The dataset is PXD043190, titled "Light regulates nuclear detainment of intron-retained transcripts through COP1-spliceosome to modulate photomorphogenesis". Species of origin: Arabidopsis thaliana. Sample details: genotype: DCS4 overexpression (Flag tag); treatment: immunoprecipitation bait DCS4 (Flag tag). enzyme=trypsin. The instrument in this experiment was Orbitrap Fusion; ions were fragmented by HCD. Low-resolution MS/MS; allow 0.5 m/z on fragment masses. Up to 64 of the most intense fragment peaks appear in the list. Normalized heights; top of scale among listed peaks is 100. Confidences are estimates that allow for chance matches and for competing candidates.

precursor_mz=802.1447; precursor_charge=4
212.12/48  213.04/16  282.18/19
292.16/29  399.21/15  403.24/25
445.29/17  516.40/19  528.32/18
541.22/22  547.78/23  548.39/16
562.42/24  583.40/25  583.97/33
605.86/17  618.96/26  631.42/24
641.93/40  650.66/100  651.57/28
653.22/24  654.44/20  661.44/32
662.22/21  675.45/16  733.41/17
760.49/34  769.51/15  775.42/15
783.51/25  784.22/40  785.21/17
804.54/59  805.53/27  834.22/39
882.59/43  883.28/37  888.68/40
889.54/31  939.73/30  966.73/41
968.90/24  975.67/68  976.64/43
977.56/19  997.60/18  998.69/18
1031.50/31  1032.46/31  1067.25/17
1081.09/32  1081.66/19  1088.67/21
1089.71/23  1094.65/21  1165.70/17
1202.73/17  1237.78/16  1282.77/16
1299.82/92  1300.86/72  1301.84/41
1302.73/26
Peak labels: {"403.24": "y3", "516.40": "y4", "631.42": "y5", "760.49": "y6", "888.68": "y7", "975.67": "y8", "1088.67": "y9", "1202.73": "y10", "1299.82": "y11", "650.66": "y11(2+)", "1237.78": "y22(2+)", "1031.50": "y27(3+)", "399.21": "b3", "562.42": "b4", "675.45": "b5", "966.73": "b8", "1094.65": "b9", "1165.70": "b10", "583.40": "b10(2+)", "618.96": "b11(2+)", "1282.77": "y11-17", "976.64": "y8 13C", "1300.86": "y11 13C"}
Possible sequences:
1. NHFYLGAYQAAINNSEIPNLSQEDIVER - 0.99
Modifications: none
Monoisotopic mass: 3204.5476 Da
Mass error: +0.7 ppm
Share of listed intensity explained: 43%
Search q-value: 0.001
Source protein: Coatomer subunit epsilon-1 (At1g30630, Q9SA78)
Location: 15-42
Neutral mass: 3204.550 Da
Order not fixed by the main ion series: H2-F3, A7-Y8, I12-I17, V26-R28